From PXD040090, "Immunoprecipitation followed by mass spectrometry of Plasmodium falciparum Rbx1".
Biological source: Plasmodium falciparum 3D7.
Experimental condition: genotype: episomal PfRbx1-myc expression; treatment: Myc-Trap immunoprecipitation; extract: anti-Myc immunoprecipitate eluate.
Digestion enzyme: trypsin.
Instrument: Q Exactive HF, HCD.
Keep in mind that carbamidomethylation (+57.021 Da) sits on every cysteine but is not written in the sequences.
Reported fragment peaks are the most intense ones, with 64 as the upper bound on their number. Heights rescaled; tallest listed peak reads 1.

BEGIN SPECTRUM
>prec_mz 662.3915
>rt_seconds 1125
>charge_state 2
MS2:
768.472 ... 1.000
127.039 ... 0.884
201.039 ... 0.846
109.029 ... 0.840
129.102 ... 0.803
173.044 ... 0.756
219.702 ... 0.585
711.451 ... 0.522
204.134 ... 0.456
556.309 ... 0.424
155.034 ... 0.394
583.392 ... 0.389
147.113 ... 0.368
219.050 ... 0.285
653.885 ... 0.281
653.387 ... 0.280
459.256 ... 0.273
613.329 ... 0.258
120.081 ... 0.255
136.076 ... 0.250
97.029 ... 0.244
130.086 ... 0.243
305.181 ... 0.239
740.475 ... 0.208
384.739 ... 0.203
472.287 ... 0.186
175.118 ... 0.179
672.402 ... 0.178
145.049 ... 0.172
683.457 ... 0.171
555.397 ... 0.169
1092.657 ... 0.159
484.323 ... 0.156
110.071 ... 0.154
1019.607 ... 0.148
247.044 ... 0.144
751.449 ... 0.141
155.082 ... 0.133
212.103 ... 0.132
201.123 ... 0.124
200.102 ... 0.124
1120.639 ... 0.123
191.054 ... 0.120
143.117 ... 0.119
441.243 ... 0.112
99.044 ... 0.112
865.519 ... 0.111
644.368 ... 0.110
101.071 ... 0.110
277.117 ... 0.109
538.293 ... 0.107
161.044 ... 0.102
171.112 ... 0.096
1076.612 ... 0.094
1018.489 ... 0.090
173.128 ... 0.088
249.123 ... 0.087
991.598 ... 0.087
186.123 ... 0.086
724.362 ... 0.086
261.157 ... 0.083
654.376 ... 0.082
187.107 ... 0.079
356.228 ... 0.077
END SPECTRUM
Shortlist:
1. RLTLVQGPPGTGK (99%)
Protein's organism: Plasmodium falciparum | Observed mass: 1322.768 Da
Fragment assignments: 147.113: y1; 204.134: y2; 305.181: y3; 459.256: y5; 556.309: y6; 613.329: y7; 484.323: b4; 583.392: b5; 711.451: b6; 356.228: b6^2+; 768.472: b7; 384.739: b7^2+; 865.519: b8; 1019.607: b10; 1120.639: b11; 129.102: y1-H2O; 130.086: y1-NH3; 186.123: y2-H2O; 187.107: y2-NH3; 441.243: y5-H2O; 538.293: y6-H2O; 724.362: y8-NH3; 751.449: b7-NH3; 555.397: a5; 683.457: a6; 740.475: a7; 991.598: a10; 1092.657: a11; 653.387: parent-H2O^2+; 101.071: Q immonium; 653.885: parent-H2O^2+ isotope